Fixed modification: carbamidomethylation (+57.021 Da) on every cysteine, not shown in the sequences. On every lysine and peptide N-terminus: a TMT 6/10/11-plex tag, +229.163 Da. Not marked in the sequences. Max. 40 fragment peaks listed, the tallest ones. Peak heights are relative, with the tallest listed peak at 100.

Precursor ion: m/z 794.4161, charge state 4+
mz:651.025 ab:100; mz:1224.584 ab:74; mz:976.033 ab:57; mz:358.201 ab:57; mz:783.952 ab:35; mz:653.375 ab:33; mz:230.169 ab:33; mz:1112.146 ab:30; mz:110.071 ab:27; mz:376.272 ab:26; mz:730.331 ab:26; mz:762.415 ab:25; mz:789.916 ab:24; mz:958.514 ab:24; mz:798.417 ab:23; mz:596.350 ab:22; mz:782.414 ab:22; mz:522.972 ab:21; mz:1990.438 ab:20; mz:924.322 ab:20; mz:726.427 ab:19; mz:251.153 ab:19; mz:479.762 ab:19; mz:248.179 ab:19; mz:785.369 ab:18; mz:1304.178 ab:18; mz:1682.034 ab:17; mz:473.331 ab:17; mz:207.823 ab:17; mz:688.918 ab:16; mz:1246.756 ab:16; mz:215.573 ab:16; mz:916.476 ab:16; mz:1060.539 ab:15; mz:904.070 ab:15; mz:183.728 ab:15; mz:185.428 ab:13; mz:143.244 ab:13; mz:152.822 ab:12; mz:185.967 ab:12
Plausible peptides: {"DRVDATAPGPKPTADPSEEEGPGPLGR": "fairly confident, 90%"}
Formula: C130[13C]8H222N36[15N]2O47; Calculated mass: 3173.6359 Da; Precursor error: -0.2 ppm; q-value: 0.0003; Source protein: WH2 domain-containing protein (A0ABI7XFK7); Measured neutral mass: 3173.635 Da; Residues the ladder does not order: D1-R2, V3-D4, A5-A7, G9-K11, P12-D15, P16-E19, P22-R27
Assignments:
596.350  y6
653.375  y7
782.414  y8
1224.584  y12
1060.539  y19++
251.153  b2++
358.201  b4++
958.514  b7
479.762  b7++
783.952  b11++
522.972  b11+++
976.033  b15++
651.025  b15+++
798.417  b19+++
789.916  prec-H2O++++
230.169  whole tag

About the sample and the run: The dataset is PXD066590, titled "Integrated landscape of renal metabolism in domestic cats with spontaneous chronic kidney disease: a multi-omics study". Material from Felis catus was analysed. Sample conditions: material: kidney cortex. Proteins were digested with trypsin. Measurements were performed with Orbitrap Fusion Lumos as the instrument.